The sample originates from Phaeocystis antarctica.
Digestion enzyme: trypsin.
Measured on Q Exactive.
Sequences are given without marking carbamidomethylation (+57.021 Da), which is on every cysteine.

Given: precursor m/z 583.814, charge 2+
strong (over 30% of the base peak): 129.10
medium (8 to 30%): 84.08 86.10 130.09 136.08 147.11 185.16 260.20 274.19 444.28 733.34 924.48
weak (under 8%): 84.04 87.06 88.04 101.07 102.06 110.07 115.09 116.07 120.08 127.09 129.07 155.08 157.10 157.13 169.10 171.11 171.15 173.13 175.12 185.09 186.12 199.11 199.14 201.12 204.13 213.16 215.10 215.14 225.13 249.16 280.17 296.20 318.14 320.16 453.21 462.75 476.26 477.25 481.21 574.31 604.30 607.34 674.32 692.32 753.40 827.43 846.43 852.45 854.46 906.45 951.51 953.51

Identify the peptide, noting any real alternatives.
GGKPGYYPSLK
Estimated probability: 98%

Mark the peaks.
147.11 -> y1, 260.20 -> y2, 444.28 -> y4, 827.43 -> y7, 924.48 -> y8, 462.75 -> y8 2+, 129.10 -> y1-H2O, 130.09 -> y1-NH3, 225.13 -> b3-H2O, 87.06 -> a2, 318.14 -> internal-PGY, 481.21 -> internal-PGYY, 84.08 -> imm(K-NH3), 86.10 -> imm(L/I), 136.08 -> imm(Y)
Further peaks fit a co-eluting peptide: GVYIEQSDVR (2+, m/z 583.30): 157.10 -> b2, 175.12 -> y1, 274.19 -> y2, 320.16 -> b3, 604.30 -> y5, 733.34 -> y6, 846.43 -> y7